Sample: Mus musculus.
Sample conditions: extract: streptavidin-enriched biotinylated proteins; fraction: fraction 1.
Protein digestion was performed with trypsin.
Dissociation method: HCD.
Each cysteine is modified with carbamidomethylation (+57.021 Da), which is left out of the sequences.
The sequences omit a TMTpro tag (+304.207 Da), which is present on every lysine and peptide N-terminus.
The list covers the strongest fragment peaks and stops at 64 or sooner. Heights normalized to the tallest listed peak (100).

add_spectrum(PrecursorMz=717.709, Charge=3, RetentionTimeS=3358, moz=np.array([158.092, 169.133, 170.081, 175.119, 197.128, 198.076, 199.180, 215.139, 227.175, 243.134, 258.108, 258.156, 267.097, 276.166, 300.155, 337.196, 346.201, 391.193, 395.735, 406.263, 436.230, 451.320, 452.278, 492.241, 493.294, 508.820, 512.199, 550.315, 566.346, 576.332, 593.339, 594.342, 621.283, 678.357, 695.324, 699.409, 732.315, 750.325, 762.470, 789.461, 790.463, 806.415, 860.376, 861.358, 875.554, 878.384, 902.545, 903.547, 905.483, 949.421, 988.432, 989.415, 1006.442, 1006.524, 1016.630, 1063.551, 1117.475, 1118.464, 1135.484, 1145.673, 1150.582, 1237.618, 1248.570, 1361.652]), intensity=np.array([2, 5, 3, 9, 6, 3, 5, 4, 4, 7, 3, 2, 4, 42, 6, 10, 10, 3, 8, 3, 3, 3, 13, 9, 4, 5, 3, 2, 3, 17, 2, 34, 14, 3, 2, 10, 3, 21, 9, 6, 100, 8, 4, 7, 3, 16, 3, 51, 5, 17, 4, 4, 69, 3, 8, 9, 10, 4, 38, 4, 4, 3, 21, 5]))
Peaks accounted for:
| m/z | ion |
|---|---|
| 158.092 | y1-NH3 |
| 169.133 | internal PV-CO |
| 175.119 | y1 |
| 197.128 | internal PV |
| 199.180 | internal IL-CO |
| 215.139 | internal LE-CO |
| 227.175 | internal IL |
| 243.134 | internal LE |
| 258.108 | internal QE |
| 258.156 | y2-H2O |
| 276.166 | y2 |
| 300.155 | internal LEG |
| 391.193 | y3 |
| 406.263 | b1 |
| 492.241 | y4 |
| 493.294 | b2 |
| 566.346 | a3 |
| 576.332 | b3-H2O |
| 594.342 | b3 |
| 621.283 | y5 |
| 732.315 | y6-H2O |
| 750.325 | y6 |
| 762.470 | a5 |
| 790.463 | b5 |
| 860.376 | y7-H2O |
| 861.358 | y7-NH3 |
| 875.554 | a6 |
| 878.384 | y7 |
| 903.547 | b6 |
| 949.421 | y8 |
| 988.432 | y9-H2O |
| 989.415 | y9-NH3 |
| 1006.442 | y9 |
| 1016.630 | b7 |
| 1117.475 | y10-H2O |
| 1118.464 | y10-NH3 |
| 1135.484 | y10 |
| 1145.673 | b8 |
| 1248.570 | y11 |
| 1361.652 | y12 |
Matches:
  TSTPVILEGAQEETDTR | 0.99
Theoretical neutral mass: 2150.1027 Da; Explained intensity: 82%; Bond coverage: 15 of 16; Source protein: Biorientation of chromosomes in cell division protein 1-like 1 (Bod1l, E9Q6J5); Protein positions: 655-671; Neutral mass: 2150.105 Da; Order not fixed by the main ion series: P4-V5